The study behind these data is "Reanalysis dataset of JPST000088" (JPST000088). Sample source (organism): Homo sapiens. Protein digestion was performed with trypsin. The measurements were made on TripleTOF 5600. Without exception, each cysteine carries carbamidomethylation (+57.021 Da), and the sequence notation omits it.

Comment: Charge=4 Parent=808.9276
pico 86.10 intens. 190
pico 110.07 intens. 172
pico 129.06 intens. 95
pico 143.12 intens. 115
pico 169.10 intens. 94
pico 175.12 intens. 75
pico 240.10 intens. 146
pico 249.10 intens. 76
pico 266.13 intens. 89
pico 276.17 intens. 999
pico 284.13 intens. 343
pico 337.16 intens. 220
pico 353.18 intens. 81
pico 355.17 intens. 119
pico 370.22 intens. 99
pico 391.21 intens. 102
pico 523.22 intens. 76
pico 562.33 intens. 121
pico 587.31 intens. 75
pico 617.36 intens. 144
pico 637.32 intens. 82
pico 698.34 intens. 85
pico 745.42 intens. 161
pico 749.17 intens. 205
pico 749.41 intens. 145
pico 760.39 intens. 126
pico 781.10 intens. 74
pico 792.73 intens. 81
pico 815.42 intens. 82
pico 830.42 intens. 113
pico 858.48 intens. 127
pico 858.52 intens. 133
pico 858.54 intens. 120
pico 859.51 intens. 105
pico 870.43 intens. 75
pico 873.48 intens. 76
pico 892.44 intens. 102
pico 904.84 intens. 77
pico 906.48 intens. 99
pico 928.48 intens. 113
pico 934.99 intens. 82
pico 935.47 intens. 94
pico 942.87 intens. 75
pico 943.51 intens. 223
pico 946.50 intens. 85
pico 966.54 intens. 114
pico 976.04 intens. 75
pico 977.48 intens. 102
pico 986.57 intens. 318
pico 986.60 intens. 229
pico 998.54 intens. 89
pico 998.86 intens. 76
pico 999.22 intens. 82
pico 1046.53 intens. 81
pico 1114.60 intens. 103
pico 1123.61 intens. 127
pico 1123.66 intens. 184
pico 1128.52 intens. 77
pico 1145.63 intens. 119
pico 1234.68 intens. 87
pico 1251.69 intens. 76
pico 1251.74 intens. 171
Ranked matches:
#1 [Gln->pyro-Glu]-QQPADAAARPGVHETLNEIQHQLQLLDTR - 0.90
PTMs: cyclisation to pyroglutamate on the N-terminus | Calculated monoisotopic mass: 3231.6385 Da | Precursor mass error: +13.2 ppm | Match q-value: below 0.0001 | From protein: EMILIN-1 (EMILIN1, Q9Y6C2) | Residues: 222-250 | Protein's organism: Homo sapiens | Neutral mass: 3231.681 Da | Residues the ladder does not order: Q1-Q2, A4-D5, A6-R9, P10-H13, E14-N17, E18-I19, L25-D27
Peak assignments:
- 86.10: immonium L/I
- 110.07: immonium H
- 175.12: y1
- 240.10: b2
- 276.17: y2
- 284.13: PAD internal
- 337.16: b3
- 355.17: PADA internal
- 370.22: AAAR internal
- 391.21: PGVH internal
- 523.22: b5
- 562.33: y9²⁺
- 617.36: y5
- 745.42: y6
- 781.10: y20³⁺
- 858.52: y7
- 870.43: b17²⁺
- 892.44: b9
- 976.04: y16²⁺
- 986.57: y8
- 998.54: y27³⁺
- 1046.53: b20-H2O²⁺
- 1123.61: y9
- 1128.52: b12-NH3
- 1234.68: y10-NH3
- 1251.69: y10